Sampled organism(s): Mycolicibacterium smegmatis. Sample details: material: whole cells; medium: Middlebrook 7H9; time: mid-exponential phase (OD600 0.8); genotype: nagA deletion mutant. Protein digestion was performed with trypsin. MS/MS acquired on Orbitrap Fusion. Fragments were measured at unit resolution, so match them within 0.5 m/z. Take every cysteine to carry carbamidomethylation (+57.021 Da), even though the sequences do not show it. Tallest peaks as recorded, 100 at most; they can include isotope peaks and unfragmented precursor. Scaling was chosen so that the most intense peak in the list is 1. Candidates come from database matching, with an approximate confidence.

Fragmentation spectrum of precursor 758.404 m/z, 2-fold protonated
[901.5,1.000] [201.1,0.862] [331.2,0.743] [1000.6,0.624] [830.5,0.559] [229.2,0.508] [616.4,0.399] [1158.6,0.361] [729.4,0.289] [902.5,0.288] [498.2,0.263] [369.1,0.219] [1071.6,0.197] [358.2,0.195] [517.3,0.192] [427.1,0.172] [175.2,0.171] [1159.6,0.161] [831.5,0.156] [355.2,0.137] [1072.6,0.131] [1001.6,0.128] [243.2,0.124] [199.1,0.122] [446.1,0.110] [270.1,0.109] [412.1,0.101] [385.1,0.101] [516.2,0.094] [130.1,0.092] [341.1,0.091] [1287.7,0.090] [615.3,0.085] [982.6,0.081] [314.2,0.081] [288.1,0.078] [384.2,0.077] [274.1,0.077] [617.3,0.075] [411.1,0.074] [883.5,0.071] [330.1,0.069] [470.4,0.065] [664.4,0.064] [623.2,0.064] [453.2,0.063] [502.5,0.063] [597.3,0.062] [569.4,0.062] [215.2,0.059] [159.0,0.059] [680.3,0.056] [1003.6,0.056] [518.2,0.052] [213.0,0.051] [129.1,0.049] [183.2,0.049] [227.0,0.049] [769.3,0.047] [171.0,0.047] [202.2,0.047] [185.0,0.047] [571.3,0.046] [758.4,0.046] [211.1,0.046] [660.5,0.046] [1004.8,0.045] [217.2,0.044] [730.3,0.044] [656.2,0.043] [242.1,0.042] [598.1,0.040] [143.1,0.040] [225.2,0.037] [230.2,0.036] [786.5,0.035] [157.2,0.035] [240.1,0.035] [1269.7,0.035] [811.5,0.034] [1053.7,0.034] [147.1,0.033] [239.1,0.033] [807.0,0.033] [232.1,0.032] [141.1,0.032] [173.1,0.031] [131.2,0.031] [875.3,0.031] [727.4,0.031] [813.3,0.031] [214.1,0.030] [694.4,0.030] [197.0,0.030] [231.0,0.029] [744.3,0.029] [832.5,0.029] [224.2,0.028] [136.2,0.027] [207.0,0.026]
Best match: DLESAVATLVADGVR
Match confidence: high, 99%
Monoisotopic mass: 1514.7940 Da
Intensity explained: 71%
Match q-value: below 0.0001
Source protein: Polyketide synthase (pks, Q3L885)
Neutral mass: 1514.793 Da
Residues whose order the peaks leave open: D1-L2, G13-V14
Explained peaks: 157.2: y1-H2O, 175.2: y1, 201.1: a2, 211.1: b2-H2O, 229.2: b2, 314.2: y3-NH3, 330.1: a3, 331.2: y3, 341.1: b3-NH3, 358.2: b3, 427.1: b4-H2O, 446.1: y4, 498.2: b5-H2O, 516.2: b5, 517.3: y5, 518.2: y5 13C, 597.3: b6-H2O, 615.3: b6, 616.4: y6, 617.3: y6 13C, 729.4: y7, 730.3: y7 13C, 769.3: b8-H2O, 830.5: y8, 831.5: y8 13C, 901.5: y9, 902.5: y9 13C, 982.6: y10-H2O, 1000.6: y10, 1001.6: y10 13C, 1053.7: y11-H2O, 1071.6: y11, 1072.6: y11 13C, 1158.6: y12, 1159.6: y12 13C, 1269.7: y13-H2O, 1287.7: y13